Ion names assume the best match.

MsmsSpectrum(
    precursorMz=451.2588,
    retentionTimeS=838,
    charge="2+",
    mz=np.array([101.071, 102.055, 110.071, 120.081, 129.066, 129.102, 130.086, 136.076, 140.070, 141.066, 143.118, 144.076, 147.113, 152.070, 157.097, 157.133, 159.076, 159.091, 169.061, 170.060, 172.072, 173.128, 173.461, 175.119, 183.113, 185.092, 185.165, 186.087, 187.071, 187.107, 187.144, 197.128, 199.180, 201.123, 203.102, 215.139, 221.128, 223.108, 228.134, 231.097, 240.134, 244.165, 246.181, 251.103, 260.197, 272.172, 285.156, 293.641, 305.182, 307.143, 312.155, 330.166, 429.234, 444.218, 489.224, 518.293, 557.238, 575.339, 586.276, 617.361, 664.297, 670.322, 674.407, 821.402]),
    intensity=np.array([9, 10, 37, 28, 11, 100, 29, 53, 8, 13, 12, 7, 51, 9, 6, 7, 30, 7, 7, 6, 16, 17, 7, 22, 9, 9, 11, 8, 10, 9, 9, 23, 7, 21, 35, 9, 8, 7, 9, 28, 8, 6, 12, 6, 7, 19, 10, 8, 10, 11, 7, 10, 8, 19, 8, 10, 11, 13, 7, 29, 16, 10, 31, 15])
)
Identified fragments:
129.102  y1-H2O
130.086  y1-NH3
144.076  a2
147.113  y1
172.072  b2
201.123  y2-NH3
285.156  b3
305.182  y3
518.293  y5
617.361  y6
What it could be:
1) NGIVNVSAK [0.99]
Molecular formula: C38H68N12O13; Calculated monoisotopic mass: 900.5029 Da; Mass error: +0.2 ppm; Bonds covered: 5 of 8; Measured neutral mass: 900.503 Da; Residues whose order the peaks leave open: N1-G2, N5-V6, S7-A8

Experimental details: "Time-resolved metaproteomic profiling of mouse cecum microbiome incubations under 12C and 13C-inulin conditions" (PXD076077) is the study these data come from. The proteins had been digested by trypsin. Setup: Orbitrap Fusion, HCD.